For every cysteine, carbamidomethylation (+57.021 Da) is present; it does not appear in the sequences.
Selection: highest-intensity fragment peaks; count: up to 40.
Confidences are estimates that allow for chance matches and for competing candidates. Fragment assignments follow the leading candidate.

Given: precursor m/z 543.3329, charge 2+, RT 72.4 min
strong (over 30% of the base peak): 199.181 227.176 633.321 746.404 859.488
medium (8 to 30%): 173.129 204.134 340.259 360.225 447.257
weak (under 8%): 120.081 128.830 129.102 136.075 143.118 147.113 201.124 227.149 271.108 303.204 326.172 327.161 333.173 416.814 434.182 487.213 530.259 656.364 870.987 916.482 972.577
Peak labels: 199.18 is a2, 227.18 is b2, 633.32 is y7, 746.40 is y8, 859.49 is y9, 340.26 is b3, 447.26 is y5, 204.13 is y2, 360.23 is y4, 147.11 is y1, 972.58 is y10, 129.10 is y1-H2O, 303.20 is y3
Potential peptides:
* LLIIGESGVGK, toss-up, 45%
* ILIIGESGVGK, toss-up, 45%
Neutral mass: 1084.651 Da

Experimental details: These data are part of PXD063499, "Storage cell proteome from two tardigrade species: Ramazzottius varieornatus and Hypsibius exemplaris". Species listed for the study: Ramazzottius varieornatus and Hypsibius exemplaris. Sample details: material: storage cells; treatment: starved 48 h. Proteins were cut into peptides with trypsin. Fragmentation: HCD; instrument: Orbitrap Exploris 480.